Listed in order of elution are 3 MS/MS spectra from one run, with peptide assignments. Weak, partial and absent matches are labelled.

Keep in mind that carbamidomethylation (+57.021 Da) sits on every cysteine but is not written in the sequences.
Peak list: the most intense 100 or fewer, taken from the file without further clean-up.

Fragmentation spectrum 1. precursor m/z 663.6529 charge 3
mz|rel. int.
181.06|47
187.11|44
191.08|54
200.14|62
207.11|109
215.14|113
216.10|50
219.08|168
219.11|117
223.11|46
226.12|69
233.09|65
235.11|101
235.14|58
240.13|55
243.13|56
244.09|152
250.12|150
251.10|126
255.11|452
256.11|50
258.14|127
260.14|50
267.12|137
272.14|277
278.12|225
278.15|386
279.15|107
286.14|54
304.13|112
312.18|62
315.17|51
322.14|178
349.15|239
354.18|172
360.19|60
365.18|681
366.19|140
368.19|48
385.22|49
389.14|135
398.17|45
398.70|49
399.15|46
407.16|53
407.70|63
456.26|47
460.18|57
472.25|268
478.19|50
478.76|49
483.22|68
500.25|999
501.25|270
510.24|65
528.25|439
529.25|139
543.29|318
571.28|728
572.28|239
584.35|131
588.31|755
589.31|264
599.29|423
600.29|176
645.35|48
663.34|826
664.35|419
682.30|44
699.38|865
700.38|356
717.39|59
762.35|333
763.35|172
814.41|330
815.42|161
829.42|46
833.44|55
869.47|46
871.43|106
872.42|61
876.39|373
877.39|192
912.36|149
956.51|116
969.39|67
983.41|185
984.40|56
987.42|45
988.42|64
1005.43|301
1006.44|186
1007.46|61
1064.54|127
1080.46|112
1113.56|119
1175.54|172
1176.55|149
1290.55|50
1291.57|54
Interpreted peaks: {"191.08": "internal SM-CO", "200.14": "internal AK", "207.11": "internal YA-CO", "215.14": "internal LE-CO", "216.10": "internal EN-CO", "219.08": "internal SM", "223.11": "internal YS-CO", "233.09": "internal YS-H2O", "235.11": "internal YA", "243.13": "internal LE", "244.09": "internal EN", "250.12": "internal NY-CO", "251.10": "internal YS", "255.11": "b2-NH3", "256.11": "b2-NH3 isotope", "260.14": "y2-H2O", "272.14": "b2", "278.12": "internal NY", "278.15": "y2", "279.15": "y2 isotope", "286.14": "internal N(deam)GL", "304.13": "internal AYS-H2O", "315.17": "internal AKN(deam)", "322.14": "internal AYS", "349.15": "internal NYA", "354.18": "b3-NH3", "365.18": "y3", "366.19": "y3 isotope", "385.22": "internal RVE", "389.14": "internal ENY-H2O", "398.17": "internal YAY", "398.70": "b7-H2O++", "407.16": "internal ENY", "407.70": "b7++", "456.26": "internal RVEA", "472.25": "a4", "478.19": "internal ENYA", "483.22": "b4-NH3", "500.25": "b4", "501.25": "b4 isotope", "510.24": "y4-H2O", "528.25": "y4", "529.25": "y4 isotope", "543.29": "a5", "571.28": "b5", "572.28": "b5 isotope", "599.29": "y5", "600.29": "y5 isotope", "699.38": "b6", "700.38": "b6 isotope", "762.35": "y6", "763.35": "y6 isotope", "814.41": "b7", "815.42": "b7 isotope", "871.43": "b8", "876.39": "y7", "877.39": "y7 isotope", "987.42": "y8-H2O", "988.42": "y8-NH3", "1005.43": "y8", "1006.44": "y8 isotope", "1113.56": "b10", "1175.54": "y10", "1176.55": "y10 isotope", "1290.55": "y11"}
Top hit: DRVEAKN(deam)GLENYAYSMK (99%)
Calculated monoisotopic mass: 1987.9309 Da
Bond coverage: 13 of 16
Precursor neutral mass: 1987.937 Da

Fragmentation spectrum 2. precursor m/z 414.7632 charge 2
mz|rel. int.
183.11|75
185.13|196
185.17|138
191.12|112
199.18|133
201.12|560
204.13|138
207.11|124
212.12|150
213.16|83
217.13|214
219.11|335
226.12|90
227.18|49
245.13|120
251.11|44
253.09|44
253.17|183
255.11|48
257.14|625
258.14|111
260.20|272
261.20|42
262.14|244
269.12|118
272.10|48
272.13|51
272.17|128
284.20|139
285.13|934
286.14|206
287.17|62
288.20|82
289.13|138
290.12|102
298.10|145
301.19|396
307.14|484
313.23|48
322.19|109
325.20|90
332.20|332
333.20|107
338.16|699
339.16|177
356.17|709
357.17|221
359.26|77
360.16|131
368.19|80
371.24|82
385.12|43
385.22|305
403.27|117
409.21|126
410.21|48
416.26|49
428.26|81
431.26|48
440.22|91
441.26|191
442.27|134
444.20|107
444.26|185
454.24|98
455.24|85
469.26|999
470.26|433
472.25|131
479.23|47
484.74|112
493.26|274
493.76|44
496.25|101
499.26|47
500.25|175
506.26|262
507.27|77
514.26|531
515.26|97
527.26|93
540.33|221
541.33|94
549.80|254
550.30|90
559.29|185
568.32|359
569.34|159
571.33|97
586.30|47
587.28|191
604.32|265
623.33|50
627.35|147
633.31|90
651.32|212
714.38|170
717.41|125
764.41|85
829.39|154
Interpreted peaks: {"257.14": "a2", "258.14": "a2 isotope", "260.20": "y2", "261.20": "y2 isotope", "284.20": "internal ALV", "285.13": "b2", "286.14": "b2 isotope", "332.20": "b6-H2O++", "338.16": "b3-H2O", "339.16": "b3-H2O isotope", "356.17": "b3", "357.17": "b3 isotope", "359.26": "y3", "431.26": "internal FALV", "441.26": "a4", "469.26": "b4", "470.26": "b4 isotope", "540.33": "a5", "541.33": "a5 isotope", "568.32": "b5"}
Top hit: HFALVIK with an M+1 precursor (70%); other (30%)
Precursor neutral mass: 827.512 Da (M+1 peak)

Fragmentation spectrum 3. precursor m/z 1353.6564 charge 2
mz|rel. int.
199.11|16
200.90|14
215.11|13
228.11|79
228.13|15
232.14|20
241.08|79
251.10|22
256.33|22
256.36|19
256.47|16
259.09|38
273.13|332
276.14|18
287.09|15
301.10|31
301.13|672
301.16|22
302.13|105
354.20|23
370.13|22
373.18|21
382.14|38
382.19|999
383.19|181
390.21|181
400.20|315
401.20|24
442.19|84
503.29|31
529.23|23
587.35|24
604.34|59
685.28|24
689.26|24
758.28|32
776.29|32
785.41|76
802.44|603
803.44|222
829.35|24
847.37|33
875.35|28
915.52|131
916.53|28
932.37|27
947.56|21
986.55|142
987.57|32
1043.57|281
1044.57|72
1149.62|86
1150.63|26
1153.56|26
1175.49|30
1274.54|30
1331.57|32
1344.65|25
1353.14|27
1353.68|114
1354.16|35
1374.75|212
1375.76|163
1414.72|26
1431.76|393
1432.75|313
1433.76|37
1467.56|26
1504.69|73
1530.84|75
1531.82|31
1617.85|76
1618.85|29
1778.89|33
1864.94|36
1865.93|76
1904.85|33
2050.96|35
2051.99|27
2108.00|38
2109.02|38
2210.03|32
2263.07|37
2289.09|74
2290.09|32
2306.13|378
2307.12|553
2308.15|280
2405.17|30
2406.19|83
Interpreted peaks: {"199.11": "internal PT", "215.11": "y2-NH3", "232.14": "y2", "273.13": "a2", "301.13": "b2", "302.13": "b2 isotope", "373.18": "y4-NH3", "382.19": "b3-H2O", "383.19": "b3-H2O isotope", "390.21": "y4", "400.20": "b3", "401.20": "b3 isotope", "442.19": "internal PTGGE", "503.29": "y5", "604.34": "y6", "785.41": "y8-NH3", "802.44": "y8", "803.44": "y8 isotope", "915.52": "y9", "986.55": "y10", "1149.62": "y11", "1150.63": "y11 isotope", "1153.56": "y24++", "1175.49": "b11", "1274.54": "b12", "1331.57": "b13", "1344.65": "prec-NH3++", "1353.14": "prec++", "1374.75": "y14", "1375.76": "y14 isotope", "1414.72": "y15-NH3", "1431.76": "y15", "1432.75": "y15 isotope", "1433.76": "y15 2nd isotope", "1530.84": "y16", "1617.85": "y17", "1618.85": "y17 isotope", "1864.94": "y19", "1865.93": "y19 isotope", "2050.96": "y21", "2108.00": "y22", "2289.09": "y24-NH3", "2290.09": "y24-NH3 isotope", "2306.13": "y24", "2405.17": "y25"}
Top hit: HYVPTGGESCSVGPGAYALPTTIGTGR with an M+1 precursor (99%)
Calculated monoisotopic mass: 2704.2915 Da
Bond coverage: 17 of 26
Protein: Sperm-tail PG-rich repeat (LMXM_34_0430, E9B5S9)
Precursor neutral mass: 2705.298 Da (M+1 peak)

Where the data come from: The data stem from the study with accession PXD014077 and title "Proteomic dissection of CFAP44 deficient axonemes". The specimen is from Leishmania mexicana MHOM/GT/2001/U1103. Proteins were subjected to digestion with trypsin. Acquired on Q Exactive with HCD.